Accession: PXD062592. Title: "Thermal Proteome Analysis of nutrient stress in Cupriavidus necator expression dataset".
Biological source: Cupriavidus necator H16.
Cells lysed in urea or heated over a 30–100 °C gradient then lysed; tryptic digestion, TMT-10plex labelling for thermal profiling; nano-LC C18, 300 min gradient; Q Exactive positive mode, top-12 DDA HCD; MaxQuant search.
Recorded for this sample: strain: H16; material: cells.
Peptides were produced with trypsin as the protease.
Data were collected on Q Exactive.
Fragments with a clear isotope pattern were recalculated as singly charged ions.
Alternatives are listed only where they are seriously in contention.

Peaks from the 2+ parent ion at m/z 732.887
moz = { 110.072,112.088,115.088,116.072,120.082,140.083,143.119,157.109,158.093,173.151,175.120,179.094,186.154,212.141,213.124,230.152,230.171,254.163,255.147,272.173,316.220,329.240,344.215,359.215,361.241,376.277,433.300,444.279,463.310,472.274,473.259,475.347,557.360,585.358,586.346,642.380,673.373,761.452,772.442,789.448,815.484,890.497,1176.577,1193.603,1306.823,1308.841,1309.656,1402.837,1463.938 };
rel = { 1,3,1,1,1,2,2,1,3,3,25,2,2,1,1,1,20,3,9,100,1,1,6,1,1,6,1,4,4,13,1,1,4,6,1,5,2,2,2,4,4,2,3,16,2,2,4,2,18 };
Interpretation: (tmt)-NQIGFTTSDPR, very strong, 99%
Chemical formula: C60[13C]4H102N17[15N]O21; Matched intensity: 76%; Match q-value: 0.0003; Source protein: 2-oxoglutarate dehydrogenase E1 component (odhA, Q59106); Organism: Cupriavidus necator; Termini: one end was not made by the enzyme; Stretches of unproven order: T7-D9
Fragment assignments:
ion	m/z
y2	272.173
y1	175.120
whole tag	230.171
b9	1193.603
b2	472.274
y2-NH3	255.147
b1	344.215
b3	585.358
b4	642.380
a3	557.360
b5	789.448
a2	444.279
y1-NH3	158.093
y2-H2O	254.163
immonium R-NH3	112.088
b9-NH3	1176.577
b6	890.497
a5	761.452
immonium F	120.082
a1	316.220
y1-H2O	157.109